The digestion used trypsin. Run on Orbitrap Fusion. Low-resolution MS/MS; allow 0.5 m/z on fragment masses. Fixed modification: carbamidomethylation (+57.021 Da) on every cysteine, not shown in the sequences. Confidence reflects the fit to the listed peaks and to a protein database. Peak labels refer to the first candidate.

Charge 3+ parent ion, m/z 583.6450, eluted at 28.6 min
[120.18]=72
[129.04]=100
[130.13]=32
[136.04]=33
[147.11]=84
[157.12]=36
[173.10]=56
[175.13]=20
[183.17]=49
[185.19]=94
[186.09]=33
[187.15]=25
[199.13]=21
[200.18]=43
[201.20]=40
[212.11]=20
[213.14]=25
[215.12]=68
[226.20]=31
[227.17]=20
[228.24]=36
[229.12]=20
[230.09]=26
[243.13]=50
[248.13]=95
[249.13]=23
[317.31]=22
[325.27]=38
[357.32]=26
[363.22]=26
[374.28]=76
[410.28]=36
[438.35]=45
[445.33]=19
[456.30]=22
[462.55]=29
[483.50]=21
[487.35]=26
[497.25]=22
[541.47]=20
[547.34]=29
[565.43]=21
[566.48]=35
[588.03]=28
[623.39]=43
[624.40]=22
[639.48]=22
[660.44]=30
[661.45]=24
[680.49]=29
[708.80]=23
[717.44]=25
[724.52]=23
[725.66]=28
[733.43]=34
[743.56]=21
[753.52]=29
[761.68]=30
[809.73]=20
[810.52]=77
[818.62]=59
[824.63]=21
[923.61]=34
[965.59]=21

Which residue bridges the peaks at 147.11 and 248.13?
Gap of 101.02 observed, consistent with residue mass 101.05 for threonine (T).

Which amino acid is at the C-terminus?
Lysine, i.e. K.

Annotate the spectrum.
imm(F) 120.18
y1-18 129.04
y1 147.11
a2 200.18
b2 228.24
y2-18 230.09
y2 248.13
y3 363.22
y8^2 483.50
y5 623.39
y5 13C 624.40
y13^2 761.68
y14^2 818.62
y8 965.59

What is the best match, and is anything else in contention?
INNQNSLDKVFIDTK
Confidence: firm, 99%
Other candidates: -

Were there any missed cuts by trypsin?
1 (after K9).

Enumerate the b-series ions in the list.
b2.

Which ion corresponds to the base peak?
What appears at m/z 129.04 is y1-18, namely the last residue (K), charge 1+ after loss of water.